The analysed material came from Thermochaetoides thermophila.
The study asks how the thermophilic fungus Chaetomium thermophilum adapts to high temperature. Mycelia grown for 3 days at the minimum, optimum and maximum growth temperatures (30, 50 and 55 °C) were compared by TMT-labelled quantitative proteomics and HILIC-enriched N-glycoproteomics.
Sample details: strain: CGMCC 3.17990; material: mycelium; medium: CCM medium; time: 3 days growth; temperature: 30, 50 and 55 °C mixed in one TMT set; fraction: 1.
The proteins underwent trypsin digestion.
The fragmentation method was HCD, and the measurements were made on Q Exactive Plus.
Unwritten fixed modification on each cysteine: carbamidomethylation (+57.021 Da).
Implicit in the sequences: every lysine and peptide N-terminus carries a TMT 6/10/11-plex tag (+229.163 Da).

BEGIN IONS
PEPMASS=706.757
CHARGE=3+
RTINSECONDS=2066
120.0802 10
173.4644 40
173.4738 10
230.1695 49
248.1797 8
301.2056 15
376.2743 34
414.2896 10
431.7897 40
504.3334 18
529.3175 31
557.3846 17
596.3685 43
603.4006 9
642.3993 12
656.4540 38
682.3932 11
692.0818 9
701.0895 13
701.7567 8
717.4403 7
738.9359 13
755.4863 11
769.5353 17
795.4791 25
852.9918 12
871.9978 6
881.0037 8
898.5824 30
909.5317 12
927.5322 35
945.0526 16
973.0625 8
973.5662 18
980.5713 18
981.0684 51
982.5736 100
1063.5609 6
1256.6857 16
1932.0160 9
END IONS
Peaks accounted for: 376.2743: y1 +K, 431.7897: y3^2 +KE, 596.3685: y6^2 +LTD, 682.3932: y8^2 +GD, 738.9359: y9^2 +L, 795.4791: y10^2 +I, 852.9918: y11^2 +D, 909.5317: y12^2 +I, 301.2056: b1 +A, 414.2896: b2 +I, 529.3175: b3 +D, 642.3993: b4 +I, 755.4863: b5 +L, 927.5322: b7 +GD, 1256.6857: b10 +LTD, 871.9978: b12^2 +KE, 230.1695: cleaved tag
Call: AIDILGDLTDKEK, probability 99%
Intensity explained: 45%
Bond coverage: 8 of 12
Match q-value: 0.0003
Source protein: Malate dehydrogenase (CTHT_0070260, G0SHJ7)
Protein positions: 291-303
Order not shown by the fragments: G6-D7, L8-D10, K11-E12